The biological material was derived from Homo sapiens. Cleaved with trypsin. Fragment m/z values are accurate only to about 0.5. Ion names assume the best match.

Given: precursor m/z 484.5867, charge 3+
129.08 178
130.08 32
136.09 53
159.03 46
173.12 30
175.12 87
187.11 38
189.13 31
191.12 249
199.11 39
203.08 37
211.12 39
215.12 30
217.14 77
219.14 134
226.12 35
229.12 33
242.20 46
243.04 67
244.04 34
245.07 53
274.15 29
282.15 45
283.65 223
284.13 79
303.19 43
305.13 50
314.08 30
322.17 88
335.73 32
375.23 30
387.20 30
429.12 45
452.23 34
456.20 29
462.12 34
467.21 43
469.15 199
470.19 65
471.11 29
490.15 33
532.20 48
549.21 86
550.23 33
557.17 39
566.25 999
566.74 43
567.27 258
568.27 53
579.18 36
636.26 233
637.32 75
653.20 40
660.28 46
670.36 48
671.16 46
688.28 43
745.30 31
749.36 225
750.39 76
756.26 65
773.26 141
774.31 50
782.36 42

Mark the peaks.
175.12	y1
322.17	y2
469.15	y3
566.25	y4
283.65	y4 2+
782.36	y6
242.20	b2
670.36	b6
773.26	b7
305.13	y2-NH3
452.23	y3-NH3
467.21	b4-NH3
549.21	y4-NH3 or y9 2+
470.19	y3 13C
774.31	b7 13C

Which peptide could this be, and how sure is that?
IKNQADCIPFFR
Confidence: 99%
Runners-up: nothing close

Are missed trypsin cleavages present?
The number of missed sites is 1: after K2.